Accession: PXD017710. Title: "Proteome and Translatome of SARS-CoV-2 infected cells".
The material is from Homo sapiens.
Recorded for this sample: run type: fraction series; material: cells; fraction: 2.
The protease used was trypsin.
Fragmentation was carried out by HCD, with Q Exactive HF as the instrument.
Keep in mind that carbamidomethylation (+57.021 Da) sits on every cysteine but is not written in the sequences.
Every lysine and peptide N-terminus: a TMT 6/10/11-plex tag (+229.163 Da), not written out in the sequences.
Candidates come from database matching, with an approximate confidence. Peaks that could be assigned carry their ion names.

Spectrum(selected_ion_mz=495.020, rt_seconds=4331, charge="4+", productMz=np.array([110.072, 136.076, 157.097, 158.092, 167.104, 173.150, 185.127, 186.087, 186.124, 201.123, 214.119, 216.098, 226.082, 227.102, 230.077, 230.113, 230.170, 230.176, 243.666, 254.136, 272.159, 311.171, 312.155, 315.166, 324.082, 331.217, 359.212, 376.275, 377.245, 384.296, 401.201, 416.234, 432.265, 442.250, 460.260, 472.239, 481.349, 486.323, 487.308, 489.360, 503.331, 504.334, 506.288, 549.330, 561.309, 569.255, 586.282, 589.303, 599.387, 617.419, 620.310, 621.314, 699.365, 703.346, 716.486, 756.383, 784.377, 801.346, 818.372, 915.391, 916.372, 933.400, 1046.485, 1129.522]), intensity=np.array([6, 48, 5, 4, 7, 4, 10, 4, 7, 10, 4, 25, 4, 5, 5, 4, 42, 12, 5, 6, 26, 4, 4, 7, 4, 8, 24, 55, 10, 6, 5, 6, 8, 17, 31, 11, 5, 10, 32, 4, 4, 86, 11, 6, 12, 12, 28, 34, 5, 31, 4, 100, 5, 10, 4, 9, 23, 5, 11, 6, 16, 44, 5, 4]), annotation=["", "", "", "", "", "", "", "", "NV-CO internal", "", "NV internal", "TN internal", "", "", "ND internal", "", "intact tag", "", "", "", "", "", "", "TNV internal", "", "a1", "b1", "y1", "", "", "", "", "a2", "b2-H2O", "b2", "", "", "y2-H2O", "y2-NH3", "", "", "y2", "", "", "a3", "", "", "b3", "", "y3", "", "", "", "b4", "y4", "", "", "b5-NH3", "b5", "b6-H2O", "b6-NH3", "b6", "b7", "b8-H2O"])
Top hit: ETENDDLTNVIQK (almost certain)
Mods: only the fixed ones | Molecular formula: C78[13C]8H143N19[15N]2O31 | Theoretical neutral mass: 1976.0468 Da | Share of listed intensity explained: 56% | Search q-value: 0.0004 | Protein match: Importin-7 (IPO7, O95373) | Position in protein: 552-564 | Protein's organism: Homo sapiens | Residues whose order the peaks leave open: T8-N9